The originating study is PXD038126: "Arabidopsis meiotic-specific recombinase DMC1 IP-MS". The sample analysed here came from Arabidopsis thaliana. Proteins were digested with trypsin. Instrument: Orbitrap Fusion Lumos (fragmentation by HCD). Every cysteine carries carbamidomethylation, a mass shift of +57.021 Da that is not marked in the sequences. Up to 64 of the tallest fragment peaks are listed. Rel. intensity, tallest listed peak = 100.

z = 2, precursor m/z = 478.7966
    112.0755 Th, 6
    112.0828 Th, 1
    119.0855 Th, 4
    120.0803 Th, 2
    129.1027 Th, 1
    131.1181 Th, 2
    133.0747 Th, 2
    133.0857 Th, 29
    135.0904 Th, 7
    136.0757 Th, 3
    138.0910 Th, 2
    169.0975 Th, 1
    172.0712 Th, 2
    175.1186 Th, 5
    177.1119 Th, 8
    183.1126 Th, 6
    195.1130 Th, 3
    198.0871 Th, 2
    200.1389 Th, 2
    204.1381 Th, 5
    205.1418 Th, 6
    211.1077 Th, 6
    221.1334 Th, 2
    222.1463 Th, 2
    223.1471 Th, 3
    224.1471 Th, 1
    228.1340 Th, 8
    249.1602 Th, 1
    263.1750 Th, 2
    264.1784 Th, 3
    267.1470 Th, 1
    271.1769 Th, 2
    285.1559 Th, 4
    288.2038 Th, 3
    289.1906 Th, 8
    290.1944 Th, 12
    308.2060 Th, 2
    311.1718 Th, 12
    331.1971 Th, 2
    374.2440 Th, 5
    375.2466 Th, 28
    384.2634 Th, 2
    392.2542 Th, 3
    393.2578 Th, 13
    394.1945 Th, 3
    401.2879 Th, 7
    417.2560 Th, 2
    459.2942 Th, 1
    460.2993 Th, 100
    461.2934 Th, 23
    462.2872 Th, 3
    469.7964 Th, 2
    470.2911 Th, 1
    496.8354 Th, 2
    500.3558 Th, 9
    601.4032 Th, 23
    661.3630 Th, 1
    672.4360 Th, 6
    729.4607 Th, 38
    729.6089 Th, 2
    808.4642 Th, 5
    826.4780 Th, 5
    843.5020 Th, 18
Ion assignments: 175.1186 = y1 | 288.2038 = y2 | 401.2879 = y3 | 500.3558 = y4 | 601.4032 = y5 | 672.4360 = y6 | 729.4607 = y7 | 843.5020 = y8 | 228.1340 = b2 | 285.1559 = b3 | 271.1769 = y2-NH3 | 384.2634 = y3-NH3 | 826.4780 = y8-NH3 | 211.1077 = b2-NH3 | 267.1470 = b3-H2O | 200.1389 = a2 | 469.7964 = parent-H2O^2+
Candidate sequences: {"LNGATVLLR": "99%"}
Mods: none | Calculated mass: 955.5815 Da | Error: -2.9 ppm | Explained intensity: 30% | Bonds covered: 8 of 8 | Residues whose order the peaks leave open: none